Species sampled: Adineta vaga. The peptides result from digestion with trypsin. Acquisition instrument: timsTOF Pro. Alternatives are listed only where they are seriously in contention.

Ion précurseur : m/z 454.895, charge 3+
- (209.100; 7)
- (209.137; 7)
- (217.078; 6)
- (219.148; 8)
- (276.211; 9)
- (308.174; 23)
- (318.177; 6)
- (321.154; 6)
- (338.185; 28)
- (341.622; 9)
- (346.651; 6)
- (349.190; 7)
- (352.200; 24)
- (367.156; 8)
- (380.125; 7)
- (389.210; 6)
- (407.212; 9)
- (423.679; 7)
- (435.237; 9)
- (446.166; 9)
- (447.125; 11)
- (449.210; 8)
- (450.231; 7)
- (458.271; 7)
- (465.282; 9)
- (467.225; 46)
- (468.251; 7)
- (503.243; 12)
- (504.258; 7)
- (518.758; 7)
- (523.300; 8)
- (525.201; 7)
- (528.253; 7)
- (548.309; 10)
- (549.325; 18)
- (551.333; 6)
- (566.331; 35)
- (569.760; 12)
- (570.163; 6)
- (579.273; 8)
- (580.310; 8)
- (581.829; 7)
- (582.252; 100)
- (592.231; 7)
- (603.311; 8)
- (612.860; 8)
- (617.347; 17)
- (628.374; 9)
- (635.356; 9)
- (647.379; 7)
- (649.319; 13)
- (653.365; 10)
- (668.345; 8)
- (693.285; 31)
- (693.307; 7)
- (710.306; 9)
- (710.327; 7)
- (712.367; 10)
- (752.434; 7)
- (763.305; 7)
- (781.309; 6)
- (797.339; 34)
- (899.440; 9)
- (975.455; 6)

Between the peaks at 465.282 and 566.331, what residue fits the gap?
Gap 101.049: threonine (T), residue mass 101.048.

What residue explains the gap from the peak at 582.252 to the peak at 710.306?
A residue mass of 128.059, that of glutamine (Q), matches the observed gap of 128.054.

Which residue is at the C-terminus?
R, that is, arginine.

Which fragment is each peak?
318.177 b6-H2O(2+), 321.154 y2-NH3, 338.185 y2, 346.651 y5-H2O(2+), 352.200 b3, 449.210 precursor-NH3(3+), 465.282 b4, 467.225 y3, 548.309 b5-H2O, 566.331 b5, 582.252 y4, 635.356 b6-H2O, 653.365 b6, 693.285 y5-NH3, 710.306 y5, 797.339 y6

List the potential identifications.
  IHTLTSQDEYR, 0.99

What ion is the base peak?
Peak at m/z 582.252, assigned y4: the last 4 residues (DEYR), charge 1+.

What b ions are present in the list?
b3, b4, b5 and b6.